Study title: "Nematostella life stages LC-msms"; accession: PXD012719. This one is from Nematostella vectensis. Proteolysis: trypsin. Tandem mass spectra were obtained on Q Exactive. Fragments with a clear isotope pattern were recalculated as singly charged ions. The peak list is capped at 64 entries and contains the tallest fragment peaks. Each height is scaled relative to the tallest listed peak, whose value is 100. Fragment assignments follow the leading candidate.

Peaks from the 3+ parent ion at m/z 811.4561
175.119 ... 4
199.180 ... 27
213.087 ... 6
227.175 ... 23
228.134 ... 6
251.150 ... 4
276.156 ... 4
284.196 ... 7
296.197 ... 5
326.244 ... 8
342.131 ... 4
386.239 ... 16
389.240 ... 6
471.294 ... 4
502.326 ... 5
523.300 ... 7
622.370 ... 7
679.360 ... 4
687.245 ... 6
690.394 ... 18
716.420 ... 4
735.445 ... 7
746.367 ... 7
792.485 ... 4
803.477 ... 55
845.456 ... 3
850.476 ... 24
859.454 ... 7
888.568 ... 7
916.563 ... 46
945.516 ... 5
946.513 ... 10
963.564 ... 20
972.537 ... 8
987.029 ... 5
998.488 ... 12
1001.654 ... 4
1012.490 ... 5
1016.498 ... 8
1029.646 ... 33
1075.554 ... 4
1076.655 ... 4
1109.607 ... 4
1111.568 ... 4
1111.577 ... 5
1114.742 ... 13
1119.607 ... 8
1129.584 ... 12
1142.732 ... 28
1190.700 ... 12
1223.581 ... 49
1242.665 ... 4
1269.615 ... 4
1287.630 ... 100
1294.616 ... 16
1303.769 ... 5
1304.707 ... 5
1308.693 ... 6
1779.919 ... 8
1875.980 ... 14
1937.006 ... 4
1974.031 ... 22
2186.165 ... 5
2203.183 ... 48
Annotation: 386.24 y4, 471.29 b5, 523.30 y5, 622.37 y6, 735.45 y7, 850.48 y8, 946.51 b19-H2O²⁺, 963.56 y9, 972.54 y19-H2O²⁺, 998.49 b11-H2O, 1016.50 b11, 1076.66 y10, 1111.58 b12-H2O, 1129.58 b12, 1190.70 y11, 1242.67 b13, 1303.77 y12
Possible identities:
1) GKATISNDGATIINLLDIVHPAAK: probable, 90%
Modified residues: none | Calculated monoisotopic mass: 2431.3435 Da | Share of listed intensity explained: 20% | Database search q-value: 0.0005 | Protein match: T-complex protein 1 subunit eta (NEMVEDRAFT_v1g238513, A7RIF0) | Protein's organism: Nematostella vectensis | Observed mass: 2431.346 Da | Order not fixed by the main ion series: G1-I5, S6-T11, P21-K24